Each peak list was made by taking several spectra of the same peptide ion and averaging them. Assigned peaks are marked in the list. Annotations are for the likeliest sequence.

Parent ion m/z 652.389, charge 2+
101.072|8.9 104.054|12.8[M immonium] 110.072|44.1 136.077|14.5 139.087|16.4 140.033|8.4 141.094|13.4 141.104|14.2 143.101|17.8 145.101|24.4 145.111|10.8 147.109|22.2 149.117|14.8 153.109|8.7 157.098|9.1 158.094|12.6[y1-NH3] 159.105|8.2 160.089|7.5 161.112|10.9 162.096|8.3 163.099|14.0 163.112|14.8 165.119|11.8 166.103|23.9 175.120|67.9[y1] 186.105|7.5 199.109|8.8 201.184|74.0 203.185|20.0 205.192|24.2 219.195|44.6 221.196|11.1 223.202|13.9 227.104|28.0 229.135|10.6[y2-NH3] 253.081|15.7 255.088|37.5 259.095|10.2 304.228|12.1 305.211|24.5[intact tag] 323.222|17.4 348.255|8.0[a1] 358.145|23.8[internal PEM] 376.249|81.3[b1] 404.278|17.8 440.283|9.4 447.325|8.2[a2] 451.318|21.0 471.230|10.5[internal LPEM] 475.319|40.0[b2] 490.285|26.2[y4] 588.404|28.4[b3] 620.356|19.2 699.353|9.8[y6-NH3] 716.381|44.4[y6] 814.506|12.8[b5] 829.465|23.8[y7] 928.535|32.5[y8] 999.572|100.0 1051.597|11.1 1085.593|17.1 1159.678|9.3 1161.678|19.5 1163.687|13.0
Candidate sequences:
#1 (itraq8)-AVLPEMIAR: 99%
Formula: C51[13C]7H102N15[15N]O15S
Monoisotopic mass: 1302.7636 Da
Share of listed intensity explained: 35%
Backbone bonds with an ion: 5 of 8
From protein: Oxidoreductase UcpA (ucpA, P37440)
Protein's organism: Escherichia coli
Residues the ladder does not order: P4-E5, M6-A8

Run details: Species of origin: Escherichia coli. Ions fragmented via HCD.